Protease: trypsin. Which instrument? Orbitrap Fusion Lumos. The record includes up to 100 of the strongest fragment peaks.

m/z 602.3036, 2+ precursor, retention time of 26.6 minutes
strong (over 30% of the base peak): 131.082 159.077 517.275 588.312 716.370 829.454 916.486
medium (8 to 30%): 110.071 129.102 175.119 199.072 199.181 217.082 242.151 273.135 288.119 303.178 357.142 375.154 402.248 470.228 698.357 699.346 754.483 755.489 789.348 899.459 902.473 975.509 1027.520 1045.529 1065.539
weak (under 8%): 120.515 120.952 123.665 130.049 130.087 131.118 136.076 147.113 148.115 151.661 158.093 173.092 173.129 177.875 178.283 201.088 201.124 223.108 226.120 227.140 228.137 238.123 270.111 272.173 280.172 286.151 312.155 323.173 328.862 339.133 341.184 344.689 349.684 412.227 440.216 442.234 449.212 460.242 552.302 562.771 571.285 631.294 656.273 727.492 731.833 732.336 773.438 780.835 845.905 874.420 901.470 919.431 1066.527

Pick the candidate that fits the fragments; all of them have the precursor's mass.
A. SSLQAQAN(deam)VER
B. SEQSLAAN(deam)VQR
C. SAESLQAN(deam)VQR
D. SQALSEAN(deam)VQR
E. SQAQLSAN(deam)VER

Chosen: C (SAESLQAN(deam)VQR). In terms of matched b and y ions, the counts are 1 for A, 6 for B, 12 for C, 5 for D and 1 for E.

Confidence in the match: 0.99
Peaks accounted for:
- y6, 716.370
- y8, 916.486
- y5, 588.312
- b2, 159.077
- y7, 829.454
- a2, 131.082
- y4, 517.275
- y3, 402.248
- y1, 175.119
- y9, 1045.529
- b3, 288.119
- b4-H2O, 357.142
- y6-NH3, 699.346
- internal-ES-H2O, 199.072
- b4, 375.154
- y2, 303.178
- y8-NH3, 899.459
- b5-H2O, 470.228
- y9-H2O, 1027.520
- internal-ES, 217.082
- internal-LQ, 242.151
- internal-SL-CO, 173.129
- internal-AE, 201.088
- internal-SL, 201.124
- y2-NH3, 286.151
- y5-NH3, 571.285
- b3-H2O, 270.111
- internal-VQ, 228.137
- y1-NH3, 158.093
- internal-AE-CO, 173.092